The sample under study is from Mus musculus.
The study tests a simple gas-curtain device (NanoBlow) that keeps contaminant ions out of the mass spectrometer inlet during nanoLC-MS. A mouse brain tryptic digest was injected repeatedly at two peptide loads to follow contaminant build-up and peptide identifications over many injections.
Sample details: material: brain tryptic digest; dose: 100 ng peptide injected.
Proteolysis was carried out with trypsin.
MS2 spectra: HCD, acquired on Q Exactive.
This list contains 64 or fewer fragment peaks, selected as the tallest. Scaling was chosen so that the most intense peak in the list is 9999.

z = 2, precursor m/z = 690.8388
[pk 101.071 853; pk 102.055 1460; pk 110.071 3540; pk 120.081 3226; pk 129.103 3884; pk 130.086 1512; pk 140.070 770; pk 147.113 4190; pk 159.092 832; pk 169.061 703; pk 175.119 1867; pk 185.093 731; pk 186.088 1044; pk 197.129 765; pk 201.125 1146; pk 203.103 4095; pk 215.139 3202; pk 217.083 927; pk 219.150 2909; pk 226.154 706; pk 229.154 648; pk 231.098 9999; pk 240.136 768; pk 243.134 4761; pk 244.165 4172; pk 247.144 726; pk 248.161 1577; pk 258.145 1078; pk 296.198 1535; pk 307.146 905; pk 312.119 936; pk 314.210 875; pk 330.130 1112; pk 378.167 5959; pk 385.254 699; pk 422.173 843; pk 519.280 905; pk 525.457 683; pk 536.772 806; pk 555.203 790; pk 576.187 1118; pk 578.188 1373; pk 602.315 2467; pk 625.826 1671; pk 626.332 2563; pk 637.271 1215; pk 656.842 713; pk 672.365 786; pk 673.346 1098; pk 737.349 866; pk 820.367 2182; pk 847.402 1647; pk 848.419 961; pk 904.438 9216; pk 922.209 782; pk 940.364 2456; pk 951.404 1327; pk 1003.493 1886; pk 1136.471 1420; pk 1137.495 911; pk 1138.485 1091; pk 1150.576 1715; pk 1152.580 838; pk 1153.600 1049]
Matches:
1. TEFVGGSTPEQTK, probability 99%
Chemical formula: C59H93N15O23 | Error: +4.5 ppm | Cleavages seen: 6 of 12 | Taxon: Mus musculus | Observed mass: 1379.663 Da
Annotation:
[pk 101.071 853 = imm Q; pk 102.055 1460 = imm E; pk 110.071 3540 = ?; pk 120.081 3226 = imm F; pk 129.103 3884 = y1-H2O; pk 130.086 1512 = y1-NH3; pk 140.070 770 = ?; pk 147.113 4190 = y1; pk 159.092 832 = ?; pk 169.061 703 = ?; pk 175.119 1867 = ?; pk 185.093 731 = ?; pk 186.088 1044 = ?; pk 197.129 765 = ?; pk 201.125 1146 = ?; pk 203.103 4095 = a2; pk 215.139 3202 = ?; pk 217.083 927 = ?; pk 219.150 2909 = ?; pk 226.154 706 = ?; pk 229.154 648 = ?; pk 231.098 9999 = b2; pk 240.136 768 = ?; pk 243.134 4761 = ?; pk 244.165 4172 = ?; pk 247.144 726 = ?; pk 248.161 1577 = y2; pk 258.145 1078 = ?; pk 296.198 1535 = ?; pk 307.146 905 = ?; pk 312.119 936 = ?; pk 314.210 875 = ?; pk 330.130 1112 = ?; pk 378.167 5959 = b3; pk 385.254 699 = ?; pk 422.173 843 = ?; pk 519.280 905 = ?; pk 525.457 683 = ?; pk 536.772 806 = ?; pk 555.203 790 = ?; pk 576.187 1118 = ?; pk 578.188 1373 = ?; pk 602.315 2467 = y5; pk 625.826 1671 = ?; pk 626.332 2563 = ?; pk 637.271 1215 = ?; pk 656.842 713 = ?; pk 672.365 786 = ?; pk 673.346 1098 = ?; pk 737.349 866 = ?; pk 820.367 2182 = ?; pk 847.402 1647 = ?; pk 848.419 961 = ?; pk 904.438 9216 = y9; pk 922.209 782 = ?; pk 940.364 2456 = ?; pk 951.404 1327 = ?; pk 1003.493 1886 = ?; pk 1136.471 1420 = ?; pk 1137.495 911 = ?; pk 1138.485 1091 = ?; pk 1150.576 1715 = y11; pk 1152.580 838 = ?; pk 1153.600 1049 = ?]